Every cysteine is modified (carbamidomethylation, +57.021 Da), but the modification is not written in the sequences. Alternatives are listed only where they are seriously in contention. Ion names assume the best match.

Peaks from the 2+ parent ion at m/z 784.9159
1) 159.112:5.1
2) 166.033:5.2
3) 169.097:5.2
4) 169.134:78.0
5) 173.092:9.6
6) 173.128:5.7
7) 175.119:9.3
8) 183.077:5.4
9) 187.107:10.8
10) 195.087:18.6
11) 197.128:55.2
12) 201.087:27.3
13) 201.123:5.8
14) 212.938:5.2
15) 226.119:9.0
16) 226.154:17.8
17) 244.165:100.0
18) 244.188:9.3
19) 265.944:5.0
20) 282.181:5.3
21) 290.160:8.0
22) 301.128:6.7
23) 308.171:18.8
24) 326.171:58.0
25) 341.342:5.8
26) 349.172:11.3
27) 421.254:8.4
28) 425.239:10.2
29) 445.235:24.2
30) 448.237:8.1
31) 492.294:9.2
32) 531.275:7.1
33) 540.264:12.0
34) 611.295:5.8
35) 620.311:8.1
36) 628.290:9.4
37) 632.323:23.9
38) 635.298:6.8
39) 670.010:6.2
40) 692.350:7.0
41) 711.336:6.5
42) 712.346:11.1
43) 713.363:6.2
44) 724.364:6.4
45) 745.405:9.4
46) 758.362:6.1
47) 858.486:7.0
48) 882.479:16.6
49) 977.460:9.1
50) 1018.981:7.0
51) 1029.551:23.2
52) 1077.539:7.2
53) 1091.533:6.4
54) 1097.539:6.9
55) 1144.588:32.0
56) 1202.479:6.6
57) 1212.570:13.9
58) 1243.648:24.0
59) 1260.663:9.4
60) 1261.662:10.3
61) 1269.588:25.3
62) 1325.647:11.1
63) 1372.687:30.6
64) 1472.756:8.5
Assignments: {"y2+ +PK": 244.165, "y5+ +ATD": 531.275, "y6+ +T": 632.323, "y7+ +I": 745.405, "y8+ +L": 858.486, "y10+ +GN": 1029.551, "y11+ +D": 1144.588, "y12+ +V": 1243.648, "y13+ +E": 1372.687, "b2+ +PV": 197.128, "b3+ +E": 326.171, "b4+ +V": 425.239, "b5+ +D": 540.264, "b7+ +GN": 711.336, "b13+": 1325.647, "y2-H2O+": 226.154, "a2+": 169.134, "int(TA)": 173.092}
Best hit: PVEVDGNLITATDPK [90%]
Modifications: none | Theoretical neutral mass: 1567.8094 Da | From protein: Protease I (pfpI, O66869) | Species: Aquifex aeolicus | Observed mass: 1567.817 Da | Residues whose order the peaks leave open: P1-V2, G6-N7, A11-D13, P14-K15

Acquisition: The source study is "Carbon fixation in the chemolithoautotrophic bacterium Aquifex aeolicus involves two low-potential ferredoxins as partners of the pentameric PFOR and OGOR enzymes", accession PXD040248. The biological material was derived from Aquifex aeolicus. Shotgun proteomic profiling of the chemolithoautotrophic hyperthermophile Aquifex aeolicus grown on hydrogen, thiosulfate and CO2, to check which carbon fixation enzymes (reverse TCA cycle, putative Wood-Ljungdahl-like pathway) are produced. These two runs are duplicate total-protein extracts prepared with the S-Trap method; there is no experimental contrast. Protease for the digest: trypsin. Mass spectrometer: Q Exactive. Fragmentation method: HCD.